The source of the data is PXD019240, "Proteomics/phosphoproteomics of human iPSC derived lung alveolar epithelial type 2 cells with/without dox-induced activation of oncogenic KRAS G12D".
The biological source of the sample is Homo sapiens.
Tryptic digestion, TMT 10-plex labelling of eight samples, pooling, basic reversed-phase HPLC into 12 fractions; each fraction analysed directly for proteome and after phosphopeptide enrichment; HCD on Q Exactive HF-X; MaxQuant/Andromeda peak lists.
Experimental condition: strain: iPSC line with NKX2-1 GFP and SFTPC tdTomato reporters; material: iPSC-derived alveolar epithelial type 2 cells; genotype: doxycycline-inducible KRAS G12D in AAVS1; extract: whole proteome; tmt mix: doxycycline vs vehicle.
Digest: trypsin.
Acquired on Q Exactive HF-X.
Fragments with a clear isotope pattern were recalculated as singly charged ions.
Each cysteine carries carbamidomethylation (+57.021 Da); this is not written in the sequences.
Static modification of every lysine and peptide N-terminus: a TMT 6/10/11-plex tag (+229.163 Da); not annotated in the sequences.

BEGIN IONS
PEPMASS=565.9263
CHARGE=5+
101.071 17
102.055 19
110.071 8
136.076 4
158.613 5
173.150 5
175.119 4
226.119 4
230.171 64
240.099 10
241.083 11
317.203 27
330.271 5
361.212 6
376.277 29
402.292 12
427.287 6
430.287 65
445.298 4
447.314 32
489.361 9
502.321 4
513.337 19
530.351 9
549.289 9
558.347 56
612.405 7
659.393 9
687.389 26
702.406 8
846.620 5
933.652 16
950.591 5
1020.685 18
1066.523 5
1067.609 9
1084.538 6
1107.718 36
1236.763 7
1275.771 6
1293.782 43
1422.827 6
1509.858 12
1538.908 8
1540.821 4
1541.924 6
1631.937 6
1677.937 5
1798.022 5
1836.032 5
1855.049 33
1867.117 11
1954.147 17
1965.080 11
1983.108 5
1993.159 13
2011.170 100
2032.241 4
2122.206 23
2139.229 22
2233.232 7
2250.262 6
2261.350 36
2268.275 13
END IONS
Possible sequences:
#1 SLQEQGSKSEGESSSKLK - secure
PTMs: only the fixed ones
Formula: C109[13C]16H213N27[15N]4O41
Calculated monoisotopic mass: 2824.5953 Da
Precursor error: -0.1 ppm
Bonds covered: 17 of 17
Species: Homo sapiens
Ions assigned: 101.071 -> Q immonium; 102.055 -> E immonium; 230.171 -> cleaved tag; 317.203 -> b_1; 376.277 -> y_1; 402.292 -> a_2; 427.287 -> int. SK-H2O; 430.287 -> b_2; 445.298 -> int. SK; 489.361 -> y_2; 502.321 -> int. GSK; 530.351 -> a_3; 558.347 -> b_3; 659.393 -> a_4; 687.389 -> b_4; 702.406 -> b_9++; 846.620 -> y_3; 933.652 -> y_4; 1020.685 -> y_5; 1107.718 -> y_6; 1236.763 -> y_7; 1275.771 -> y_8-H2O; 1293.782 -> y_8; 1422.827 -> y_9; 1509.858 -> y_10; 1867.117 -> y_11; 1954.147 -> y_12; 1993.159 -> y_13-H2O; 2011.170 -> y_13; 2122.206 -> y_14-NH3; 2139.229 -> y_14; 2250.262 -> y_15-H2O; 2268.275 -> y_15